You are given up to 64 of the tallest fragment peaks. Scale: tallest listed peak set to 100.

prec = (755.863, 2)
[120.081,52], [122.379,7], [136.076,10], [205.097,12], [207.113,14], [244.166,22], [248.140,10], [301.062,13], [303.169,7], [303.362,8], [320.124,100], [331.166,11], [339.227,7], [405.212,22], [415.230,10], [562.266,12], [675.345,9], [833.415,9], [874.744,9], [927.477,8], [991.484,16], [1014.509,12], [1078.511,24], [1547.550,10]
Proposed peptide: FGDLSSASAIM[Oxidation]GNPK
Probability correct: 0.99
Calculated monoisotopic mass: 1509.7133 Da; Explained intensity: 64%; Bonds covered: 9 of 14; Order not fixed by the main ion series: F1-G2, S6-A7, S8-A9, G12-N13, P14-K15
Peaks accounted for:
120.081 → imm F
205.097 → b2
244.166 → y2
320.124 → b3
415.230 → y4
562.266 → y5
675.345 → y6
833.415 → y8
991.484 → y10
1078.511 → y11

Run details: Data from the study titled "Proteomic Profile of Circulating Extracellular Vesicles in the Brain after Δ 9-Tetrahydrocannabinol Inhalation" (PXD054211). The sample analysed here came from Rattus norvegicus. Sample conditions: strain: Wistar; material: cerebrospinal fluid extracellular vesicles; extract: size-exclusion EV isolation, RIPA lysis, tryptic digest. Enzymatic digestion was performed using trypsin. MS/MS acquired on Q Exactive HF-X.